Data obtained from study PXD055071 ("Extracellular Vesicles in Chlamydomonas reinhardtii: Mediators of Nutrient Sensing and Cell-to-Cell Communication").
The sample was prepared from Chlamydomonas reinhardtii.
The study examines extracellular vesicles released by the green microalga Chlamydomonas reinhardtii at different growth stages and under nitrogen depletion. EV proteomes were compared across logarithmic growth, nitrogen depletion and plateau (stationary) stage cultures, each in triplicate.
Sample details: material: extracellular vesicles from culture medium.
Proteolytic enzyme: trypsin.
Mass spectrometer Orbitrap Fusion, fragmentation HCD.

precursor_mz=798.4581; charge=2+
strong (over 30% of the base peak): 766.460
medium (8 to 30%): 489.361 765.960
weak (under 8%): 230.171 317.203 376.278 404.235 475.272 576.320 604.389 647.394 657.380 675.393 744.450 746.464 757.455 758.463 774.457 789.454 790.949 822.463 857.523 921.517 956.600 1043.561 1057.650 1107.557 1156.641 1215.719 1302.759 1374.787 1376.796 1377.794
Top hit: [+229.1629]-SSATVVM[+15.9949]ADIK[+229.1629]
Probability correct: 0.99
Also possible: none found
PTMs: a TMT 6/10/11-plex tag on the N-terminus, oxidation on M7 and a TMT 6/10/11-plex tag on K11
Chemical formula: C63[13C]8H124N14[15N]2O22S
Monoisotopic mass: 1594.9006 Da
Error: +0.7 ppm
Explained intensity: 86%
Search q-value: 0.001
Protein match: FAS1 domain-containing protein (CHLRE_12g492600v5, A8JDR9)
Protein positions: 438-448
Species: Chlamydomonas reinhardtii
Measured neutral mass: 1594.902 Da
Ion assignments: y1 +K[+229.1629] = 376.278; y2 +I = 489.361; y3 +D = 604.389; y5 +M[+15.9949]A = 822.463; b1 +[+229.1629]-S = 317.203; b2 +S = 404.235; b3 +A = 475.272; b4 +T = 576.320; b5 +V = 675.393; b6 +V = 774.457; b9 +M[+15.9949]AD = 1107.557; y5-CH4SO = 758.463; y7-CH4SO = 956.600; y8-CH4SO = 1057.650; y10-CH4SO = 1215.719; b5-H2O = 657.380; b9-CH4SO = 1043.561; b10-CH4SO = 1156.641; a5 = 647.394; a6 = 746.464; parent-CH4SO 2+ = 766.460; parent-H2O 2+ = 789.454; intact tag = 230.171